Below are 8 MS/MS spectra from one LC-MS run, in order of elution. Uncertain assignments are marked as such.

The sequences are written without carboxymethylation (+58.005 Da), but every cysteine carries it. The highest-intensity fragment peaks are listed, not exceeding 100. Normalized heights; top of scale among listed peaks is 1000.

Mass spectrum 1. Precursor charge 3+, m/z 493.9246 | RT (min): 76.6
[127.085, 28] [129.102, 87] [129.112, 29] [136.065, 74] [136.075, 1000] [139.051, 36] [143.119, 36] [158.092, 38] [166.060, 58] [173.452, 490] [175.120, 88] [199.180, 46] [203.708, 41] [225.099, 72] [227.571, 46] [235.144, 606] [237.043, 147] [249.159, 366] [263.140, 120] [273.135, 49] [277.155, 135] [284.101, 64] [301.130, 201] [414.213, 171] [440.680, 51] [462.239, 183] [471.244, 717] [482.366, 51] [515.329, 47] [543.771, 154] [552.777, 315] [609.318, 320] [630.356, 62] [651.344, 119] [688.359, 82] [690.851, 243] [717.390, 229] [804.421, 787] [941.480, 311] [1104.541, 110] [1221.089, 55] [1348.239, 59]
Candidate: VYIYHSSS[Formyl]GGLLR, probable
Chemical formula: C67H102N18O20
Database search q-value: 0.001
Protein: Integrin alpha-3 (Itga3, Q62470)
Peak labels:
175.120	y1
515.329	y5
630.356	y6
717.390	y7
804.421	y8
941.480	y9
471.244	y9^2
1104.541	y10
552.777	y10^2
609.318	y11^2
690.851	y12^2
263.140	b2
158.092	y1-NH3
462.239	y9-H2O^2
543.771	y10-H2O^2
235.144	a2
225.099	int(HS)
249.159	int(YI-CO)
273.135	int(YH-CO)
277.155	int(YI)
301.130	int(YH)
414.213	int(IYH)
129.112	imm R
136.075	imm Y

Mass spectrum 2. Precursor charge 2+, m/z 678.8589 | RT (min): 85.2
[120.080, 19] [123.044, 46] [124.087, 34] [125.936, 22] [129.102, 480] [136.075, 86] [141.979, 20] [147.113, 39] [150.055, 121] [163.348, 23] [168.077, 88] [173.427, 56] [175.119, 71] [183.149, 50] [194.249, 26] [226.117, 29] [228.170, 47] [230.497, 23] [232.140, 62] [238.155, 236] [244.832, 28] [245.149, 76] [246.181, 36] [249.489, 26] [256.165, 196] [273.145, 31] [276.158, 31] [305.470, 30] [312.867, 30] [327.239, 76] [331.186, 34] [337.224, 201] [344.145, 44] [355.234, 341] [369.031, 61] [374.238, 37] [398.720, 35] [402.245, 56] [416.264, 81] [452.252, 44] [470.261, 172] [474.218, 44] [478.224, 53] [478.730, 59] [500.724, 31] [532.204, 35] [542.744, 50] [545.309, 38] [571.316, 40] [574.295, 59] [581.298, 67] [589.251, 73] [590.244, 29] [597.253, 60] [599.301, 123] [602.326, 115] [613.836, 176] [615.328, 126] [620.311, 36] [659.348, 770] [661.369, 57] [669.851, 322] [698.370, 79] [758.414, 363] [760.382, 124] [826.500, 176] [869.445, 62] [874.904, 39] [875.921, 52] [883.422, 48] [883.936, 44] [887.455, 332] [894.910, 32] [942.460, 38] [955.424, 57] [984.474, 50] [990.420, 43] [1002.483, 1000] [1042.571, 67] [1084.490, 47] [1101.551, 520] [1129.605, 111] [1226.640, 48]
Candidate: [Formyl]-VKVDEVGGEALGR, probable
Chemical formula: C57H97N17O21
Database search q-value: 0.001
Peak labels:
175.119	y1
232.140	y2
416.264	y4
545.309	y5
602.326	y6
659.348	y7
758.414	y8
887.455	y9
1002.483	y10
1101.551	y11
615.328	y12^2
256.165	b2
355.234	b3
470.261	b4
599.301	b5
698.370	b6
869.445	y9-H2O
984.474	y10-H2O
238.155	b2-H2O
337.224	b3-H2O
452.252	b4-H2O
581.298	b5-H2O
228.170	a2
327.239	a3
669.851	precursor-H2O^2
344.145	int(VDE)

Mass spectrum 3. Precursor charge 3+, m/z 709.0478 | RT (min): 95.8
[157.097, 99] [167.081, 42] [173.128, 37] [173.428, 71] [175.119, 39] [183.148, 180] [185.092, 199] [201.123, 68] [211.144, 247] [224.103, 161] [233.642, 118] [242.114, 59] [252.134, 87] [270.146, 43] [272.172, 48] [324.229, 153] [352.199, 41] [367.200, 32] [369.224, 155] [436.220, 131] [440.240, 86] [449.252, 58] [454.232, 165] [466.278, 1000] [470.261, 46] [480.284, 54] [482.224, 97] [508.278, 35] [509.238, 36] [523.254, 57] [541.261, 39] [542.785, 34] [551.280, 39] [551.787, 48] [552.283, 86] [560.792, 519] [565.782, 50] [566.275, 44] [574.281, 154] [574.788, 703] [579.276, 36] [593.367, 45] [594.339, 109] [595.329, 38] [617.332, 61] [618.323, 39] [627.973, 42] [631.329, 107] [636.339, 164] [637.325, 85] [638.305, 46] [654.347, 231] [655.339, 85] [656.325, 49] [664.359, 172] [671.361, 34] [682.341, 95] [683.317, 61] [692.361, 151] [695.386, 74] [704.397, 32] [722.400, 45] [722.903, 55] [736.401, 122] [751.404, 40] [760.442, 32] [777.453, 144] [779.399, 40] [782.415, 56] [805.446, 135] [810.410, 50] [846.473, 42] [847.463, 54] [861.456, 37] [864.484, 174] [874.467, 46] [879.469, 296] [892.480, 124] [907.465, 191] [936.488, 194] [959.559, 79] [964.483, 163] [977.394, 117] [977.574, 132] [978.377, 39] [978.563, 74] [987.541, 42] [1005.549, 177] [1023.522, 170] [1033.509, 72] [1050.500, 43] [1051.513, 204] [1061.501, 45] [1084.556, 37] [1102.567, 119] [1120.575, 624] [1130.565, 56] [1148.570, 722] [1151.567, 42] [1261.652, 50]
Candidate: LSPSPTAPILPS[Formyl]GPSTQPPPR, favoured; or LSPSPTAPILPSGPS[Formyl]TQPPPR, outside chance
Peak labels under the best match:
175.119	y1
272.172	y2
369.224	y3
466.278	y4
233.642	y4^2
594.339	y5
695.386	y6
782.415	y7
879.469	y8
440.240	y8^2
936.488	y9
1051.513	y10
1148.570	y11
574.788	y11^2
1261.652	y12
631.329	y12^2
736.401	y14^2
201.123	b2
654.347	b7
751.404	b8
864.484	b9
977.574	b10
352.199	y3-NH3
449.252	y4-NH3
861.456	y8-H2O
1033.509	y10-H2O
1130.565	y11-H2O
565.782	y11-H2O^2
566.275	y11-NH3^2
367.200	b4-H2O
636.339	b7-H2O
846.473	b9-H2O
959.559	b10-H2O
173.128	a2
157.097	int(SP-CO)
167.081	int(SP-H2O)
183.148	int(PI-CO)
185.092	int(SP)
211.144	int(PI)
224.103	int(GPS-H2O)
242.114	int(GPS)
252.134	int(PTA-H2O)
270.146	int(PTA)
324.229	int(PIL)
454.232	int(PSPTA)
480.284	int(PTAPI)
551.280	int(PSPTAP)
593.367	int(PTAPIL)

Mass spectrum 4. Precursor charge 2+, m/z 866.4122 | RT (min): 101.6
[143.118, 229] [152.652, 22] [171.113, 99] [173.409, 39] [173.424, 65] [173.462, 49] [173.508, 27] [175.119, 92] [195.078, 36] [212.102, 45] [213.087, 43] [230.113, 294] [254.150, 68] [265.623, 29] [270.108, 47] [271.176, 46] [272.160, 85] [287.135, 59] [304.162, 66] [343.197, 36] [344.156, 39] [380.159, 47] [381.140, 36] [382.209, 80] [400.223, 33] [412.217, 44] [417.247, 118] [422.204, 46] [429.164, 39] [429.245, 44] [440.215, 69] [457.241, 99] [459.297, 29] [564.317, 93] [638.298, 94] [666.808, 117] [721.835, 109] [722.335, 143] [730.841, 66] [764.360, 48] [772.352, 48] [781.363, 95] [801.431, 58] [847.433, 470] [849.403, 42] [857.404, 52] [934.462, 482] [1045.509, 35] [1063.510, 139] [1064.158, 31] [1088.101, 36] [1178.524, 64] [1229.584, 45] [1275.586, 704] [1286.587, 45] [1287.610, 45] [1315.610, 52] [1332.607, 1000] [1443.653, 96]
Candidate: GITQGPDESPS[Formyl]AFLER, probable
Chemical formula: C74H114N20O28
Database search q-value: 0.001
Peak labels:
175.119	y1
304.162	y2
417.247	y3
564.317	y4
847.433	y7
934.462	y8
1063.510	y9
1178.524	y10
1275.586	y11
638.298	y11^2
1332.607	y12
666.808	y12^2
730.841	y13^2
781.363	y14^2
171.113	b2
272.160	b3
400.223	b4
457.241	b5
287.135	y2-NH3
1045.509	y9-H2O
1443.653	y13-NH3
721.835	y13-H2O^2
772.352	y14-H2O^2
254.150	b3-H2O
382.209	b4-H2O
440.215	b5-NH3
143.118	a2
429.245	a5
857.404	precursor-H2O^2
212.102	int(TQ-H2O)
213.087	int(PD)
230.113	int(TQ)
270.108	int(GPD)
343.197	int(ITQ)
429.164	int(PDES)
722.335	y13-H2O^2 13C

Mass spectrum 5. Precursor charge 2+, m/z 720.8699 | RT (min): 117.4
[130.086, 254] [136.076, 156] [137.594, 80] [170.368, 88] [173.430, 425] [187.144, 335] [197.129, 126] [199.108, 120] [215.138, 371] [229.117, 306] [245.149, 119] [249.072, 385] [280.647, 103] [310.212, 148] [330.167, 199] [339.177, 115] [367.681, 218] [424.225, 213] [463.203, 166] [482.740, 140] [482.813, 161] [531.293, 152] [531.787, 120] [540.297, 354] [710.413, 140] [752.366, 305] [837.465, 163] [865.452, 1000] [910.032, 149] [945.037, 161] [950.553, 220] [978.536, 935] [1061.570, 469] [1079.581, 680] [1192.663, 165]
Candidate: [Formyl]-GPRPQTSLLTLDD, uncertain; or GPRPQTS[Formyl]LLTLDD, outside chance
Peak labels under the best match:
249.072	y2
463.203	y4
339.177	b3
752.366	b7
865.452	b8
978.536	b9
1079.581	b10
540.297	b10^2
1192.663	b11
367.681	b7-H2O^2
424.225	b8-H2O^2
1061.570	b10-H2O
531.293	b10-H2O^2
531.787	b10-NH3^2
187.144	int(LT-CO)
197.129	int(LT-H2O)
215.138	int(LT)
229.117	int(LD)
330.167	int(TLD)

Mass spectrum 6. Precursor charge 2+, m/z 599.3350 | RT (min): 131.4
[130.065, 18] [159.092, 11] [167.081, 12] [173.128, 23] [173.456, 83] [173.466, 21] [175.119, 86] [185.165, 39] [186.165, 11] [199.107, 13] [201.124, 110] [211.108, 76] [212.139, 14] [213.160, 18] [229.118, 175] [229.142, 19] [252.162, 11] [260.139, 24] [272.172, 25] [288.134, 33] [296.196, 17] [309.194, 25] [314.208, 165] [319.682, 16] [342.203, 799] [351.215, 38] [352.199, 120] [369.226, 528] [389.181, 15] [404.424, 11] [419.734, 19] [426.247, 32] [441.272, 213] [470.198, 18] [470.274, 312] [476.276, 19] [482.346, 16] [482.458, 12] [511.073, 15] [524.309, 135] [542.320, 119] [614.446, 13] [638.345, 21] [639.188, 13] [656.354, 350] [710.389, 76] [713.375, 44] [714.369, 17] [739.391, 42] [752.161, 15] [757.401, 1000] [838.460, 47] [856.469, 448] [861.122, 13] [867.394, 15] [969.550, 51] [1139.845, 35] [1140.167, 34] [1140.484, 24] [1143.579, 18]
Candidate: [Formyl]-TVLVTWTPPR, probable
Chemical formula: C56H88N14O15
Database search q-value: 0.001
Protein: Fibronectin (Fn1, P11276)
Peak labels:
175.119	y1
272.172	y2
369.226	y3
470.274	y4
656.354	y5
757.401	y6
856.469	y7
969.550	y8
229.118	b2
342.203	b3
441.272	b4
542.320	b5
351.215	y3-H2O
352.199	y3-NH3
638.345	y5-H2O
739.391	y6-H2O
838.460	y7-H2O
419.734	y7-H2O^2
476.276	y8-H2O^2
211.108	b2-H2O
524.309	b5-H2O
710.389	b6-H2O
201.124	a2
314.208	a3
185.165	int(VL-CO)
199.107	int(TP)
213.160	int(VL)
260.139	int(TW-CO)
288.134	int(TW)
389.181	int(TWT)
159.092	imm W

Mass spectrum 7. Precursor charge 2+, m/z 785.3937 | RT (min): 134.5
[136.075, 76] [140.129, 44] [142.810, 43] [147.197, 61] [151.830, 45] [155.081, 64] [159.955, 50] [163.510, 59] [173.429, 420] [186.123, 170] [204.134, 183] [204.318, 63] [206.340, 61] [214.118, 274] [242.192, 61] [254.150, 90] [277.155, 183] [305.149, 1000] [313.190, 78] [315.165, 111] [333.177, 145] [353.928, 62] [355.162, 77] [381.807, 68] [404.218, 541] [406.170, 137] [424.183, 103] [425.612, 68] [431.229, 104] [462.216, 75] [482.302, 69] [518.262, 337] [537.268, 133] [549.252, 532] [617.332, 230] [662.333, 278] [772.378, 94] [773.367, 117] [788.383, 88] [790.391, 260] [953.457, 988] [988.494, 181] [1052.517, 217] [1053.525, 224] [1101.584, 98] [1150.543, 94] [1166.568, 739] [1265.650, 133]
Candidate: [Formyl]-YIVNVYQISEEGK, probable
Chemical formula: C71H108N16O24
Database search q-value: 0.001
Protein: Fibronectin (Fn1, P11276)
Peak labels:
204.134	y2
333.177	y3
462.216	y4
549.252	y5
662.333	y6
790.391	y7
953.457	y8
1052.517	y9
1166.568	y10
1265.650	y11
305.149	b2
404.218	b3
518.262	b4
617.332	b5
186.123	y2-H2O
315.165	y3-H2O
772.378	y7-H2O
773.367	y7-NH3
277.155	a2
214.118	int(VN)
136.075	imm Y
1053.525	y9 13C

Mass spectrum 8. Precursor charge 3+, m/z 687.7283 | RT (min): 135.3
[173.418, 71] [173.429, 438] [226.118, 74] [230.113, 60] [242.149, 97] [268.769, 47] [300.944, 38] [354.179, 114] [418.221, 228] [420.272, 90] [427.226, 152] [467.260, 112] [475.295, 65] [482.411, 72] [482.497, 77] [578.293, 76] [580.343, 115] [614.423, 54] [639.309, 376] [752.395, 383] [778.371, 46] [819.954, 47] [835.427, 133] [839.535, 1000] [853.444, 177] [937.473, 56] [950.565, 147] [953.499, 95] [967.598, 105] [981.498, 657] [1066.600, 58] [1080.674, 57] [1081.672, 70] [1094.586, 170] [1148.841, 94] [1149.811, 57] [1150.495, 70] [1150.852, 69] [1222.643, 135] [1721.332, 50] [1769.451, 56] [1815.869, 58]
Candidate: [Formyl]-LRPEDITQIQPQQLLLK, outside chance
Peak labels:
614.423	y5
839.535	y7
420.272	y7^2
967.598	y8
1080.674	y9
639.309	b5
752.395	b6
853.444	b7
427.226	b7^2
981.498	b8
1094.586	b9
1222.643	b10
950.565	y8-NH3
835.427	b7-H2O
418.221	b7-H2O^2
226.118	int(QP)
230.113	int(TQ)
242.149	int(QI)
354.179	int(QPQ)
467.260	int(QIQP)
580.343	int(PQQLL)
1081.672	y9 13C

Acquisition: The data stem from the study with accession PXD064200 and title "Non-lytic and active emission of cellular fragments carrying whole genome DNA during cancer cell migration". Species of origin: Mus musculus. The study characterises large non-lytic cellular fragments, termed motile vesicles (MoVes), released by migrating cancer cells, and asks whether they carry genomic DNA and distinct proteins. Vesicle proteins isolated from the conditioned medium of mouse 4T1 breast cancer cells were profiled by LC-MS/MS. Only one run is deposited here, so no comparisons are supported. Cleaved with trypsin. What were the spectra measured on? Orbitrap Fusion.